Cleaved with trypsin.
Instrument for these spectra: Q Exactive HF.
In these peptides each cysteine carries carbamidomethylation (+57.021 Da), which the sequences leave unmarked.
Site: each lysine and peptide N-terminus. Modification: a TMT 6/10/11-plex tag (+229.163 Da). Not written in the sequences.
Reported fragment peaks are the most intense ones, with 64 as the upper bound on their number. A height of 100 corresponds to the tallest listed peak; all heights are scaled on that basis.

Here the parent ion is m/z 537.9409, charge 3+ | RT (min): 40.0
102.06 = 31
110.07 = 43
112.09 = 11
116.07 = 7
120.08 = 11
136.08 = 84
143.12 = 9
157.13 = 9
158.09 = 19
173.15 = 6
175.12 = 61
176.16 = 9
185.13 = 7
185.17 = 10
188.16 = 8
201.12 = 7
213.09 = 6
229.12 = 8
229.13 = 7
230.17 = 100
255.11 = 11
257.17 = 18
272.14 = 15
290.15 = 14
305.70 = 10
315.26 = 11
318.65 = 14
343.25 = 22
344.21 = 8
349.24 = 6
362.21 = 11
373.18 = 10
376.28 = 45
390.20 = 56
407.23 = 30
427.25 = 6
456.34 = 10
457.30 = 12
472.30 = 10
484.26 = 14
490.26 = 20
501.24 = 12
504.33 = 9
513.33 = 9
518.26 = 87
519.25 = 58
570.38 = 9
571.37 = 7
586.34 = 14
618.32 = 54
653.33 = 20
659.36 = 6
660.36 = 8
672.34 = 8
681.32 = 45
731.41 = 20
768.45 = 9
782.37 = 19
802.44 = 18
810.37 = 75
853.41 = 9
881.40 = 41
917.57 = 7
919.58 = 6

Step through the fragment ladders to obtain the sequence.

Precursor m/z 537.9409 at 3+ works out to 1610.801 Da neutral mass.

y series (read from the C-terminus; start 19.018, water plus a proton):
y1 175.12: +156.10 = R
y? 519.25: +344.13 = a gap, left open
y? 618.32: +99.07 = V
y? 731.41: +113.09 = L/I
y? 802.44: +71.03 = A
MH+ minus the last y ion: 809.37 = a gap, left open

Series: b; read from: N-terminus; start: a proton (1.007):
b1 390.20: +389.19 = C(+57.02) with the terminal +229.16
b2 518.26: +128.06 = Q
b3 681.32: +163.06 = Y
b4 810.37: +129.05 = E
b5 881.40: +71.03 = A

The steps fix CQYEALV<344.13>R, where a mass stands for residues that they leave open. L = Leu or Ile.

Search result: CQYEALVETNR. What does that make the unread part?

- ETN: calculated 344.133, observed 344.13
Whole peptide: calculated 1610.793 Da, measured 1610.801.

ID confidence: 99%
Peaks accounted for: 102.06 [imm(E)]; 112.09 [imm(R-NH3)]; 136.08 [imm(Y)]; 157.13 [AL-CO internal]; 158.09 [y1-NH3]; 175.12 [y1]; 185.13 [AL internal]; 201.12 [VE-CO internal]; 229.12 [VE internal]; 230.17 [cleaved tag]; 272.14 [y2-NH3]; 362.21 [a1]; 373.18 [y3-NH3]; 390.20 [b1]; 490.26 [a2]; 501.24 [y4-H2O]; 518.26 [b2]; 519.25 [y4]; 618.32 [y5]; 653.33 [a3]; 681.32 [b3]; 731.41 [y6]; 782.37 [a4]; 802.44 [y7]; 810.37 [b4]; 853.41 [a5]; 881.40 [b5]